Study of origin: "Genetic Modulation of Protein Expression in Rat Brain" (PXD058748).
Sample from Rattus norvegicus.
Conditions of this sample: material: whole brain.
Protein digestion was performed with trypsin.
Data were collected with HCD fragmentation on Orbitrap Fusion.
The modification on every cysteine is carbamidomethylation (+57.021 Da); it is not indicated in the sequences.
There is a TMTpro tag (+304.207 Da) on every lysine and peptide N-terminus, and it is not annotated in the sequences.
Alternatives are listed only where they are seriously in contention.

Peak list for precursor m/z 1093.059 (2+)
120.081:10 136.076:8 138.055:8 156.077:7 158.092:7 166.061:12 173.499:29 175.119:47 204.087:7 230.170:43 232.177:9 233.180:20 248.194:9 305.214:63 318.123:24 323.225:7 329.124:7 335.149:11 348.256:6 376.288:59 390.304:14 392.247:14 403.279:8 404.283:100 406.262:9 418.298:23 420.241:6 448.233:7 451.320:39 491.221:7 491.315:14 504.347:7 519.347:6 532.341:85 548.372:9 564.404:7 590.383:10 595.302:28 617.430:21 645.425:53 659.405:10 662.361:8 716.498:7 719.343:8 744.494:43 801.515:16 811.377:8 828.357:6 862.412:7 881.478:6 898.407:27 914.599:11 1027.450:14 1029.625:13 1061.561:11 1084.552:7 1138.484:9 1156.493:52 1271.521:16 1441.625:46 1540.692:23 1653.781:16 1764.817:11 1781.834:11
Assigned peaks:
175.119,y1
335.149,y2
448.233,y3
595.302,y4
811.377,y6
898.407,y7
1027.450,y8
1156.493,y9
1271.521,y10
1441.625,y12
1540.692,y13
1653.781,y14
1781.834,y15
404.283,b1
532.341,b2
645.425,b3
744.494,b4
801.515,b5
914.599,b6
1029.625,b7
158.092,y1-NH3
318.123,y2-NH3
1138.484,y9-H2O
1764.817,y15-NH3
376.288,a1
504.347,a2
617.430,a3
716.498,a4
1084.552,parent-NH3²⁺
120.081,immonium F
305.214,whole tag
First choice: VQLVGLDEESSEFICR, 99%
Mods: only the fixed ones
Share of listed intensity explained: 68%
Backbone bonds with an ion: 14 of 15
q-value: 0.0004
Source protein: DDB1- and CUL4-associated factor 7 (Dcaf7, A6HJZ8)
Location: 47-62
Organism: Rattus norvegicus
Precursor neutral mass: 2184.103 Da
Residues whose order the peaks leave open: S11-E12